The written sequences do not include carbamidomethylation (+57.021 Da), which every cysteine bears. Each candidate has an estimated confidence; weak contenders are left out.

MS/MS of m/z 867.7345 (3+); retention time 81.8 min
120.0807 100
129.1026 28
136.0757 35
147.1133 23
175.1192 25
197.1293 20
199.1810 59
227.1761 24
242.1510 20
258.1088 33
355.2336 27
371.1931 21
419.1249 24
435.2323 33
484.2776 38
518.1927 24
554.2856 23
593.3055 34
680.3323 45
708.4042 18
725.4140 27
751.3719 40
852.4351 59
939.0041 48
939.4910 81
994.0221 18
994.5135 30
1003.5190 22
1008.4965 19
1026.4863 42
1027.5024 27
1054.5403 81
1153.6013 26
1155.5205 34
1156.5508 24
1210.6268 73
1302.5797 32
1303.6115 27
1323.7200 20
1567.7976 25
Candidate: DSM(ox)SVFFDAGLLFESSTASGTPYR, probability 90%
PTMs: oxidation on M3
Error: +2.9 ppm
Intensity explained: 43%
Bond coverage: 9 of 23
Labelled peaks:
120.0807 100 immonium F
129.1026 28 unassigned
136.0757 35 immonium Y
147.1133 23 unassigned
175.1192 25 y1
197.1293 20 unassigned
199.1810 59 unassigned
227.1761 24 unassigned
242.1510 20 int. AGL
258.1088 33 unassigned
355.2336 27 int. AGLL
371.1931 21 unassigned
419.1249 24 b4-H2O
435.2323 33 y3
484.2776 38 unassigned
518.1927 24 b5-H2O
554.2856 23 unassigned
593.3055 34 y5
680.3323 45 y6
708.4042 18 unassigned
725.4140 27 unassigned
751.3719 40 y7
852.4351 59 y8
939.0041 48 unassigned
939.4910 81 unassigned
994.0221 18 unassigned
994.5135 30 unassigned
1003.5190 22 unassigned
1008.4965 19 unassigned
1026.4863 42 y10
1027.5024 27 unassigned
1054.5403 81 unassigned
1153.6013 26 unassigned
1155.5205 34 y11
1156.5508 24 unassigned
1210.6268 73 unassigned
1302.5797 32 y12
1303.6115 27 unassigned
1323.7200 20 unassigned
1567.7976 25 y15-H2O

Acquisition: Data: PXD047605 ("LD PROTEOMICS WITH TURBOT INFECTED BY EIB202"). Source species: Scophthalmus maximus. The proteins were cleaved with trypsin. Acquisition details: instrument Q Exactive HF, fragmentation HCD.